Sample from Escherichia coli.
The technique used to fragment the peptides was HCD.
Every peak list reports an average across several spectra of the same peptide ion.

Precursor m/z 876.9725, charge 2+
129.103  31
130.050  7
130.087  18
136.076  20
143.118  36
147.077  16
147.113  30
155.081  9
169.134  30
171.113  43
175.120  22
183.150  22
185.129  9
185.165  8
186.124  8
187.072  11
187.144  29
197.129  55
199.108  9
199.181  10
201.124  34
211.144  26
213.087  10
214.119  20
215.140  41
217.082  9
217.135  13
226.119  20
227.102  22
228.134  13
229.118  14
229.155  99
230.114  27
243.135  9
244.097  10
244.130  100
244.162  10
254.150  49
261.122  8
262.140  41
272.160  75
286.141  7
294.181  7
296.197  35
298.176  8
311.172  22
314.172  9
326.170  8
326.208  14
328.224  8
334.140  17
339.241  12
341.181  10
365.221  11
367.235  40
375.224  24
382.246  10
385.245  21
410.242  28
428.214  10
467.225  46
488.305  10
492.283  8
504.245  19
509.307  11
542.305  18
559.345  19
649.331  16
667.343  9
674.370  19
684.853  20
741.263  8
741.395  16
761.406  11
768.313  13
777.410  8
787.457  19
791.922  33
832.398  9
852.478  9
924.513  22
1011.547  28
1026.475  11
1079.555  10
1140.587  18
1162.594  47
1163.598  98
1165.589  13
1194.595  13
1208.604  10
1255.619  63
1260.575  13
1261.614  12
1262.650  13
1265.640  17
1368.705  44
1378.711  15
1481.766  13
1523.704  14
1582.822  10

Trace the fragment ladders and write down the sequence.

Precursor neutral mass is 1751.930 Da (m/z 876.9725, charge state 2+).

The y ions, taken from the C-terminus, build up from water plus a proton (19.018):
y1 147.113: +128.095 = K
y2 262.140: +115.027 = D
y3 375.224: +113.084 = L/I
y4 488.305: +113.081 = L/I
y5 559.345: +71.040 = A
y6 674.370: +115.025 = D
y7 787.457: +113.087 = L/I
y8 924.513: +137.056 = H
y9 1011.547: +87.034 = S
y10 1140.587: +129.040 = E
y11 1255.619: +115.032 = D
y12 1368.705: +113.086 = L/I
y14 1582.822: +214.117 = possibly L/I + T
How far from the last y ion to MH+? 170.12 = possibly A + V, or G + L/I

b-ion series, N-terminus onward, starting at 1.007 (a proton):
b2 171.113: +170.106 = possibly A + V, or G + L/I
b3 272.160: +101.047 = T
b4 385.245: +113.085 = L/I
b ion 1194.595: +809.350 = a gap, not read here
b ion 1265.640: +71.045 = A
b ion 1378.711: +113.071 = L/I
Beyond the last b ion, up to the whole peptide (MH+, less water): 356.22 = a gap, not read here

Reading, N- to C-terminus: [170.106 Da]TLLDESHLDALLDK (unresolved stretches are given as masses). L = Leu or Ile.

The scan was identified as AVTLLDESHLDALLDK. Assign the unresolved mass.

Gap 170.106 -> AV (170.106)
The peptide's calculated mass is 1751.931 Da.

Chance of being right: 0.99
Annotated peaks:
| m/z | ion |
|---|---|
| 129.103 | y1-H2O+ |
| 130.087 | y1-NH3+ |
| 143.118 | a2+ |
| 147.113 | y1+ |
| 171.113 | b2+ |
| 185.129 | internal-AL |
| 187.072 | internal-DA |
| 187.144 | internal-TL-CO |
| 197.129 | internal-TL-H2O |
| 201.124 | internal-VT |
| 215.140 | internal-TL |
| 217.082 | internal-ES |
| 229.118 | internal-LD |
| 244.130 | y2-H2O+ |
| 244.162 | a3+ |
| 254.150 | b3-H2O+ |
| 262.140 | y2+ |
| 272.160 | b3+ |
| 328.224 | internal-TLL |
| 367.235 | b4-H2O+ |
| 375.224 | y3+ |
| 385.245 | b4+ |
| 467.225 | internal-ESHL |
| 488.305 | y4+ |
| 559.345 | y5+ |
| 674.370 | y6+ |
| 684.853 | y12++ |
| 741.395 | y13++ |
| 787.457 | y7+ |
| 791.922 | y14++ |
| 924.513 | y8+ |
| 1011.547 | y9+ |
| 1140.587 | y10+ |
| 1194.595 | b11+ |
| 1255.619 | y11+ |
| 1265.640 | b12+ |
| 1368.705 | y12+ |
| 1378.711 | b13+ |
| 1481.766 | y13+ |
| 1582.822 | y14+ |